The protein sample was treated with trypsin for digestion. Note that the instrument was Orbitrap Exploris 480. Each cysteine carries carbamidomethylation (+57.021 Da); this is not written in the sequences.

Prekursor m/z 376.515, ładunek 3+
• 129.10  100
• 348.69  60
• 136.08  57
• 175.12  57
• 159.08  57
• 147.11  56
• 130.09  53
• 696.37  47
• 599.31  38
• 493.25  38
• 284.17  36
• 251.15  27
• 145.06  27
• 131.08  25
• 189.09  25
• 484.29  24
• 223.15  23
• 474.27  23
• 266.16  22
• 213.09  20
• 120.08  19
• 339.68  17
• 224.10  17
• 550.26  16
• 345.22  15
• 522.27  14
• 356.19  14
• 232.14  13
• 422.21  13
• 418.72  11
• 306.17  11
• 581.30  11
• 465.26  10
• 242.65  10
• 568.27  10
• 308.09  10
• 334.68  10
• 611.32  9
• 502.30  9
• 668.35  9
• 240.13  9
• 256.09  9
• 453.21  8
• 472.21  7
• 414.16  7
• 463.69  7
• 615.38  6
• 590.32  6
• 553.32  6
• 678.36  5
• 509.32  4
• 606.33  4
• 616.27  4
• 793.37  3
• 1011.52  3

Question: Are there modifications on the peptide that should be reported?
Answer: The answer is no.

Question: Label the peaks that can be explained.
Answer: y1 +K at 147.11, y2 +H at 284.17, y4 +SL at 484.29, y4^2 at 242.65, y5 +D at 599.31, y6 +P at 696.37, y6^2 at 348.69, b2 +GS at 145.06, y1-18 at 129.10, y1-17 at 130.09, y2-18 at 266.16, y5-18 at 581.30, y6-18 at 678.36, y6-18^2 at 339.68, y8-18^2 at 418.72, b3-18 at 256.09, b5-18 at 414.16, int. DSLH at 453.21, int. PDSLH at 550.26

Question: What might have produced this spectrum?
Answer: GSEGTPDSLHK
ID confidence: 0.99

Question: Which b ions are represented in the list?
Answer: b2.

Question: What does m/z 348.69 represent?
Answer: At m/z 348.69 the ion is y6^2, which denotes the last 6 residues (PDSLHK), charge 2+.